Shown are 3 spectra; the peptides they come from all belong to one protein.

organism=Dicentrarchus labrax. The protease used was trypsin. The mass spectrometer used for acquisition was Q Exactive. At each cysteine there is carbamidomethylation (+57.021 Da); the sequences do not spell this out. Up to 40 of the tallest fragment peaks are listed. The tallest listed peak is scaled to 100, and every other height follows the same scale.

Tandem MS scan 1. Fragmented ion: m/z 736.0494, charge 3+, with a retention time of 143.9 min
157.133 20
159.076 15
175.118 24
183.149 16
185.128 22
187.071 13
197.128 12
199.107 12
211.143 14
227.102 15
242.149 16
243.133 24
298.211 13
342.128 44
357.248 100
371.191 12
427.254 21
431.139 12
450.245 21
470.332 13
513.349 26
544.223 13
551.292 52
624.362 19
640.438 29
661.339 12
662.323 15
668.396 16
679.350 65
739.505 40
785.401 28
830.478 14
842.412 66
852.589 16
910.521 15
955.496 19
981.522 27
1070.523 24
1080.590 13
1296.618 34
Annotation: y6 = 842.412; y5 = 679.350; y4 = 551.292; int. PED = 342.128; y10 = 1296.618; int. LE = 243.133; y1 = 175.118; y8 = 1070.523; b2 = 185.128; b4 = 427.254; y3 = 450.245; a2 = 157.133; y7 = 955.496; b6 = 668.396; int. LQ = 242.149; int. EP = 227.102; y5-NH3 = 662.323; b8 = 910.521; b3 = 298.211; int. ELQ = 371.191; int. EP-CO = 199.107; y5-H2O = 661.339
Peptide: ALLELQLEPEDLYQTFQR
Match confidence: almost certain

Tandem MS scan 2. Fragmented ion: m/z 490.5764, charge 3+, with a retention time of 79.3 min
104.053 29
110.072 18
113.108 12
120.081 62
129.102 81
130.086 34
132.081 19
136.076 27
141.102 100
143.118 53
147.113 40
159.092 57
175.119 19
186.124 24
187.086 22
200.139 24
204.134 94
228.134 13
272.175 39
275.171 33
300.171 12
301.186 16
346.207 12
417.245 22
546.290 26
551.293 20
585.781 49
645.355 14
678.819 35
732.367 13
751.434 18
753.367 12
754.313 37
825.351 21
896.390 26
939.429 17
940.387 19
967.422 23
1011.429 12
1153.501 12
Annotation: y2 = 204.134; y1-H2O = 129.102; imm(F) = 120.081; imm(W) = 159.092; y11++ = 585.781; y1 = 147.113; a2 = 272.175; y12++ = 678.819; y1-NH3 = 130.086; y3 = 275.171; imm(Y) = 136.076; y2-H2O = 186.124; y5 = 417.245; y4 = 346.207; b2 = 300.171
Peptide: LWGDRYFDAAAGK
Match confidence: almost certain

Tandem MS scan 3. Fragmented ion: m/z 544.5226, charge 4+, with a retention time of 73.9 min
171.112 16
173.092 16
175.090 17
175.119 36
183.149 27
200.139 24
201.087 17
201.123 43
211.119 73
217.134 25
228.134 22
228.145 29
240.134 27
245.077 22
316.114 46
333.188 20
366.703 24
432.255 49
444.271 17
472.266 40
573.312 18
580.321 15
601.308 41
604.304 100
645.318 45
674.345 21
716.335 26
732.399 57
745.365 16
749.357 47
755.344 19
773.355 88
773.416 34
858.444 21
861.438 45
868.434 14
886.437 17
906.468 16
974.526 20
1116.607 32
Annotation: y6 = 604.304; b7 = 773.355; b2-NH3 = 211.119; y7 = 732.399; y4 = 432.255; int. AED = 316.114; y12++ = 645.318; y8 = 861.438; b5 = 601.308; b4 = 472.266; y1 = 175.119; b2 = 228.145; b6 = 716.335; y7++ = 366.703; int. ED = 245.077; a8 = 858.444; y3 = 333.188; y9 = 974.526; b7-H2O = 755.344; a5 = 573.312; b8 = 886.437; a4 = 444.271; int. AE = 201.087; int. AE-CO = 173.092; a7 = 745.365; int. GL = 171.112; b8-H2O = 868.434
Peptide: ARPFEDGLAEDIEKGDVSAR
Match confidence: almost certain

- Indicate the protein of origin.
  Elongation factor 2 (LOC127349691, A0A8C4GKB0).

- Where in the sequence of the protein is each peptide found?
  ALLELQLEPEDLYQTFQR (169-186), LWGDRYFDAAAGK (266-278), ARPFEDGLAEDIEKGDVSAR (612-631).

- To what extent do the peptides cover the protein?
  They cover 51 of 864 residues (6%).